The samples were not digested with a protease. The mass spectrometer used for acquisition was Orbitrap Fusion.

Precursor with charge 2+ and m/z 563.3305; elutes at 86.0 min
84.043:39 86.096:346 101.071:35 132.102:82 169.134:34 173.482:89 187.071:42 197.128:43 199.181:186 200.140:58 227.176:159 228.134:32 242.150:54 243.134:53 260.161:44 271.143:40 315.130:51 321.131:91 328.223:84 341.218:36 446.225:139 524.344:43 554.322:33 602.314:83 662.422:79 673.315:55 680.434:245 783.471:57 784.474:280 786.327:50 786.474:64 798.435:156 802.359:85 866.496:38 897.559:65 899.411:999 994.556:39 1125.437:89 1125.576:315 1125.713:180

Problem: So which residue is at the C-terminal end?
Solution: Residue: leucine or isoleucine (L/I).

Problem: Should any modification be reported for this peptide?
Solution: Modifications to report: none.

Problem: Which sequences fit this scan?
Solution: LLTPVGVGEQL (0.99)

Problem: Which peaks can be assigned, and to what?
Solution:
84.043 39 imm. E-H2O
86.096 346 imm. L/I
101.071 35 imm. Q
132.102 82 y1
169.134 34 ?
173.482 89 ?
187.071 42 ?
197.128 43 ?
199.181 186 a2
200.140 58 ?
227.176 159 b2
228.134 32 ?
242.150 54 y2-H2O
243.134 53 y2-NH3
260.161 44 y2
271.143 40 ?
315.130 51 internal GEQ
321.131 91 ?
328.223 84 b3
341.218 36 ?
446.225 139 y4
524.344 43 b5
554.322 33 precursor-H2O^2
602.314 83 y6
662.422 79 b7-H2O
673.315 55 ?
680.434 245 b7
783.471 57 ?
784.474 280 ?
786.327 50 ?
786.474 64 ?
798.435 156 y8
802.359 85 ?
866.496 38 b9
897.559 65 ?
899.411 999 ?
994.556 39 b10
1125.437 89 ?
1125.576 315 ?
1125.713 180 ?

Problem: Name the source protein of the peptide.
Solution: Ankyrin repeat domain-containing protein 17 (ANKRD17, O75179), residues 911 to 921.

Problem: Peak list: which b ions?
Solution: b2, b3, b5, b7, b9 and b10.

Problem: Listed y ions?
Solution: y1, y2, y4, y6 and y8.

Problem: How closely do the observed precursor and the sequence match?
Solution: The calculated m/z comes out at 563.3293, for an error of +2.1 ppm.